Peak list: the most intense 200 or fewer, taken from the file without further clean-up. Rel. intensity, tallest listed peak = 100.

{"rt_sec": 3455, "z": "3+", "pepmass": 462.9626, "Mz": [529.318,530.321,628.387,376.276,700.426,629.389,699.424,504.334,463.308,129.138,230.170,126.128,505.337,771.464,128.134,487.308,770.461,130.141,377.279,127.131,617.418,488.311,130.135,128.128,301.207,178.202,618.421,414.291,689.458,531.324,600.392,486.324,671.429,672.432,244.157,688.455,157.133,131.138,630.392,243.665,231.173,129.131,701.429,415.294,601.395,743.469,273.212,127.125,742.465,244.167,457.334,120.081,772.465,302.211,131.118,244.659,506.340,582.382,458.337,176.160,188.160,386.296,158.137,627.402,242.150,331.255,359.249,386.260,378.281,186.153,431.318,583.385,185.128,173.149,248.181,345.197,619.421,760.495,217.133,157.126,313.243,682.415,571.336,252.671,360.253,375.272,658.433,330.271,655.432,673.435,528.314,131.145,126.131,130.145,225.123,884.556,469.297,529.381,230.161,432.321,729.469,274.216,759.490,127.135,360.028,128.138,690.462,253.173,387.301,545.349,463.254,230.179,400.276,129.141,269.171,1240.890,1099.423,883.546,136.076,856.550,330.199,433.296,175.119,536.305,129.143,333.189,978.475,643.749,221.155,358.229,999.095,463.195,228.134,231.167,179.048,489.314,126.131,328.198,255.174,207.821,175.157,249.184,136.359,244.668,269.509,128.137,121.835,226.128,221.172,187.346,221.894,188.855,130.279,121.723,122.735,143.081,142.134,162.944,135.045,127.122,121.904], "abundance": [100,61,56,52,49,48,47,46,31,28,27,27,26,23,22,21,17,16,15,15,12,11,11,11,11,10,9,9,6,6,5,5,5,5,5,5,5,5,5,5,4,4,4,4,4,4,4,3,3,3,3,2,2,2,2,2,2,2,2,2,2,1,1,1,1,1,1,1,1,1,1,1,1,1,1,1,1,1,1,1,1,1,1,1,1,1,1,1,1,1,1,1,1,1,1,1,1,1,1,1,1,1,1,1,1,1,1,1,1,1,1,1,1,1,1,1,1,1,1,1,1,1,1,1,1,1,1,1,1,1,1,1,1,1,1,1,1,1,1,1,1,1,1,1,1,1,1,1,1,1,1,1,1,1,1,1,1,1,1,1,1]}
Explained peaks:
- 529.318: b3
- 530.321: b3 M+1
- 628.387: b4
- 376.276: y1
- 699.424: b5
- 504.334: y2
- 129.138: reporter
- 230.170: intact tag
- 126.128: reporter
- 505.337: y2 M+1
- 128.134: reporter
- 487.308: y2-NH3
- 770.461: b6
- 130.141: reporter
- 377.279: y1 M+1
- 127.131: reporter
- 617.418: y3
- 488.311: y2-NH3 M+1
- 130.135: reporter
- 128.128: reporter
- 301.207: b1
- 618.421: y3 M+1
- 414.291: b2
- 531.324: b3 M+2
- 600.392: y3-NH3
- 486.324: y2-H2O
- 671.429: y4-NH3
- 244.157: y2-NH3^2+
- 688.455: y4
- 157.133: internal-AL-CO
- 131.138: reporter
- 231.173: intact tag M+1
- 129.131: reporter
- 415.294: b2 M+1
- 601.395: y3-NH3 M+1
- 273.212: a1
- 127.125: reporter
- 742.465: y5-NH3
- 302.211: b1 M+1
- 244.659: y2-NH3^2+ M+1
- 506.340: y2 M+2
- 386.296: a2
- 158.137: internal-AL-CO M+1
- 242.150: internal-LQ
- 359.249: y1-NH3
- 378.281: y1 M+2
- 185.128: internal-AL
- 619.421: y3 M+2
- 252.671: y2^2+
- 131.145: reporter
- 126.131: reporter
- 130.145: reporter
- 274.216: a1 M+1
- 759.490: y5
- 127.135: reporter
- 128.138: reporter
- 253.173: y2^2+ M+1
- 387.301: a2 M+1
- 129.141: reporter
- 883.546: b7
- 129.143: reporter
- 489.314: y2-NH3 M+2
- 126.131: reporter
- 128.137: reporter
- 143.081: internal-AA
- 127.122: reporter
Matches:
1) (+229.16)-ALDVAALQK(+229.16): high
Modified residues: a TMT 6/10/11-plex tag on the N-terminus and a TMT 6/10/11-plex tag on K9
Bond coverage: 8 of 8
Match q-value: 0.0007
Protein's organism: Mus musculus

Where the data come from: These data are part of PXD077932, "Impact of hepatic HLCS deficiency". The sample under study is from Mus musculus. Protein digestion was performed with trypsin. These are HCD spectra acquired on Orbitrap Fusion Lumos.